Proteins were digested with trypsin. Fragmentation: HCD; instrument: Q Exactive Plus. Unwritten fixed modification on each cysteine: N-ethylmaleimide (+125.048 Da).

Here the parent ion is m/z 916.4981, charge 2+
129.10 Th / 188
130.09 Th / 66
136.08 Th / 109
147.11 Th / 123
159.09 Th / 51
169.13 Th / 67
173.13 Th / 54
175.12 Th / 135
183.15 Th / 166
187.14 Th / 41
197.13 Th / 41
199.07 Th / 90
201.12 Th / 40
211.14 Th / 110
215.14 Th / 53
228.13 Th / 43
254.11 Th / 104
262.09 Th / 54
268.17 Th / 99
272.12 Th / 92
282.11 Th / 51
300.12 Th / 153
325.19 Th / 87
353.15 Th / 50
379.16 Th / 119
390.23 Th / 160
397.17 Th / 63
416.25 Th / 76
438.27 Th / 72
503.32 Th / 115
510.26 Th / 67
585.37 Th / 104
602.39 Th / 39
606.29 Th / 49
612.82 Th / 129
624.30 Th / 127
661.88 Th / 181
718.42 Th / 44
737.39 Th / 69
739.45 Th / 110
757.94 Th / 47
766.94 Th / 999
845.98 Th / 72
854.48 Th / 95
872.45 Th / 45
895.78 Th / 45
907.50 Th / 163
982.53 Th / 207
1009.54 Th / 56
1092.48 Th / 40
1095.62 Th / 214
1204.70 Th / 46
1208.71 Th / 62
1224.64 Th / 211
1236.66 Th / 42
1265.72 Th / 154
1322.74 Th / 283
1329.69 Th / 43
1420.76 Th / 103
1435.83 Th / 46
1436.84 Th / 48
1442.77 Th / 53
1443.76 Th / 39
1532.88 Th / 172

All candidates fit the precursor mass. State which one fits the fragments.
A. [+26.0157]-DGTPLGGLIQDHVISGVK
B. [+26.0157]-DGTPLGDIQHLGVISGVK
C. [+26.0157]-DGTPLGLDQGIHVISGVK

A; [+26.0157]-DGTPLGGLIQDHVISGVK. Number of matched b and y ions: 25 for A, 18 for B and 19 for C.

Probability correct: 85%
Annotated peaks: 129.10 [y1-H2O] | 130.09 [y1-NH3] | 147.11 [y1] | 173.13 [IS-CO internal] | 183.15 [PL-CO internal] | 199.07 [b2] | 201.12 [IS internal] | 211.14 [PL internal] | 228.13 [LGG internal] | 268.17 [PLG internal] | 272.12 [a3] | 282.11 [b3-H2O] | 300.12 [b3] | 325.19 [PLGG internal] | 379.16 [b4-H2O] | 390.23 [y4] | 397.17 [b4] | 438.27 [PLGGL internal] | 503.32 [y5] | 510.26 [b5] | 602.39 [y6] | 606.29 [b7-H2O] | 624.30 [b7] | 661.88 [y13^2+] | 718.42 [y14^2+] | 737.39 [b8] | 739.45 [y7] | 757.94 [y15-H2O^2+] | 766.94 [y15^2+] | 845.98 [y17^2+] | 854.48 [y8] | 907.50 [prec-H2O^2+] | 982.53 [y9] | 1095.62 [y10] | 1208.71 [y11] | 1265.72 [y12] | 1322.74 [y13] | 1329.69 [b13] | 1435.83 [y14] | 1436.84 [y14 isotope] | 1442.77 [b14] | 1532.88 [y15]